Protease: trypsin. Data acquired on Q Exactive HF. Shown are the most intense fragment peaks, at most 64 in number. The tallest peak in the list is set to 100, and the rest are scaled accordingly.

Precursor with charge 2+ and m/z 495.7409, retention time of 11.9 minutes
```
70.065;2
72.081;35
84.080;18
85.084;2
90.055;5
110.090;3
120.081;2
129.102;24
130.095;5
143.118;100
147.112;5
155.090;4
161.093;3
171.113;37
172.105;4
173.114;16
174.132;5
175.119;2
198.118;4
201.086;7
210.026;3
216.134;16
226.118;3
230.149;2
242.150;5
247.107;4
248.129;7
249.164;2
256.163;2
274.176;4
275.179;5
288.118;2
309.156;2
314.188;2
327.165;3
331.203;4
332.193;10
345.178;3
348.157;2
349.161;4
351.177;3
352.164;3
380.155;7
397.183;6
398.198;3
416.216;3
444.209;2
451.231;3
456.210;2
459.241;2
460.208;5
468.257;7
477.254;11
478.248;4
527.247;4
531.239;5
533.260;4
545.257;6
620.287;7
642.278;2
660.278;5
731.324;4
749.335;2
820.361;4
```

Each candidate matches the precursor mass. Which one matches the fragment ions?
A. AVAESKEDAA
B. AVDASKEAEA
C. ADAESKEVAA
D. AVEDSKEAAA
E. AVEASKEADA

Option A.

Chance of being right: 99%
Assignments:
143.118  a(2)
171.113  b(2)
72.081  immonium V
84.080  immonium K-NH3
216.134  int(SK)
201.086  int(AE)
620.287  y(6)
242.150  b(3)
460.208  int(SKED)
90.055  y(1)
533.260  y(5)
731.324  y(7)-H2O
820.361  y(8)
345.178  int(ESK)
416.216  int(AESK)
327.165  int(ESK-H2O)
161.093  y(2)
444.209  int(KEDA)
288.118  int(AES)
85.084  immonium K-NH3 iso1
749.335  y(7)